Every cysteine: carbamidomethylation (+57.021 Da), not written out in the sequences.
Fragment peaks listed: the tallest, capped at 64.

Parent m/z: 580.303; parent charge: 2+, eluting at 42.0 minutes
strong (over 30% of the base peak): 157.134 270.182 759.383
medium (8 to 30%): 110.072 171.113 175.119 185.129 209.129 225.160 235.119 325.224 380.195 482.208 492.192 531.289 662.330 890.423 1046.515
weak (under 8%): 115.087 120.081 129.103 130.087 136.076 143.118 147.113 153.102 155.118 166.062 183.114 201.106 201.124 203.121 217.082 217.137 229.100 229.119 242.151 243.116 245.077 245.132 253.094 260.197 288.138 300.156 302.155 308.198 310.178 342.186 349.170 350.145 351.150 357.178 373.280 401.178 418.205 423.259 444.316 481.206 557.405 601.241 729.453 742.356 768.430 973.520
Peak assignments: 175.119 is y1 | 418.205 is y3 | 531.289 is y4 | 662.330 is y5 | 759.383 is y6 | 380.195 is y6++ | 890.423 is y7 | 1046.515 is y9 | 171.113 is b2 | 270.182 is b3 | 401.178 is y3-NH3 | 742.356 is y6-NH3 | 153.102 is b2-H2O | 143.118 is a2 | 201.106 is int(MP-CO) | 217.137 is int(ML-CO) | 229.100 is int(MP) | 245.132 is int(ML) | 288.138 is int(GVM) | 342.186 is int(PML) | 357.178 is int(LNE)
Putative IDs: {"IGVMPMLNER": 0.99}
PTMs: none | Formula: C49H86N14O14S2 | Cleavages seen: 8 of 9 | Protein match: Phospholipid transfer protein (PLTP, P55058) | Residues: 420-429

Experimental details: This one is from Homo sapiens. Fragmented by HCD.